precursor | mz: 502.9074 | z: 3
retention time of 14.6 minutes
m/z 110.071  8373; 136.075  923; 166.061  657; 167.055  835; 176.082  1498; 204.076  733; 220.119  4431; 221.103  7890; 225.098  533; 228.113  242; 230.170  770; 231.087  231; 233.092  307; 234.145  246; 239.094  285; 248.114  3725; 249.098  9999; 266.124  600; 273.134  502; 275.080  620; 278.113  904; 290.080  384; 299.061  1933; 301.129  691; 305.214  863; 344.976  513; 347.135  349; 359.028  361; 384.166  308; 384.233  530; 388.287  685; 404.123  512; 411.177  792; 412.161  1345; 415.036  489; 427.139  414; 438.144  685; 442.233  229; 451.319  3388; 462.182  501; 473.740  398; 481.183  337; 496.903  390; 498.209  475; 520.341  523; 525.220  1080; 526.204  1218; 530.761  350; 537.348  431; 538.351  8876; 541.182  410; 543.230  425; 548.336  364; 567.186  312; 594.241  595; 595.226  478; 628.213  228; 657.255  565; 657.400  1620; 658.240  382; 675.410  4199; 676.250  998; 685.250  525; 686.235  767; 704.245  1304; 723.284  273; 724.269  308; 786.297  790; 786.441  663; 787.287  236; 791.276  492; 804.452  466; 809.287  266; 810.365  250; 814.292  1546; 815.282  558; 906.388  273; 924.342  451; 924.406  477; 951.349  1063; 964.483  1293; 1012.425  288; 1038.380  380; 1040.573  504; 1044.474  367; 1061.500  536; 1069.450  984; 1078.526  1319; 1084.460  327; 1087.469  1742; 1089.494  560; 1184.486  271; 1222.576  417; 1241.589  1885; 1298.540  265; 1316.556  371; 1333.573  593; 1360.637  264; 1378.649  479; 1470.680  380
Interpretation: QHYNC[+57.0215]EHSK[+304.2071], 99%
Error: -0.2 ppm
Matched intensity: 62%
Bonds covered: 8 of 8
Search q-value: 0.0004
Precursor neutral mass: 1505.700 Da
Stretches of unproven order: none
Annotated peaks: 110.07: imm. H | 136.08: imm. Y | 225.10: internal HS | 248.11: b2-H2O | 249.10: b2-NH3 | 266.12: b2 | 273.13: internal HY-CO | 275.08: internal NC[+57.0215] | 278.11: internal YN | 290.08: internal C[+57.0215]E | 301.13: internal HY | 305.21: tag ion | 404.12: internal NC[+57.0215]E | 411.18: b3-H2O | 412.16: b3-NH3 | 427.14: internal C[+57.0215]EH | 438.14: internal YNC[+57.0215] | 451.32: y1 | 473.74: y5-H2O^2 | 496.90: p-H2O^3 | 520.34: y2-H2O | 525.22: b4-H2O | 526.20: b4-NH3 | 530.76: y6-H2O^2 | 538.35: y2 | 541.18: internal NC[+57.0215]EH | 543.23: b4 | 567.19: internal YNC[+57.0215]E | 657.40: y3-H2O | 675.41: y3 | 685.25: b5-H2O | 686.24: b5-NH3 | 786.44: y4-H2O | 804.45: y4 | 814.29: b6-H2O | 815.28: b6-NH3 | 951.35: b7-H2O | 964.48: y5 | 1038.38: b8-H2O | 1061.50: y6-NH3 | 1078.53: y6 | 1241.59: y7 | 1360.64: y8-H2O | 1378.65: y8

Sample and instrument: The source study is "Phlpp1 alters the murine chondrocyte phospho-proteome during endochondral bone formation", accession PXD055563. The sample under study is from Mus musculus. Experimental condition: material: chondrocytes; extract: total protein (unenriched); fraction: 02. The sample was digested using trypsin. Measurements were performed with Orbitrap Fusion Lumos as the instrument.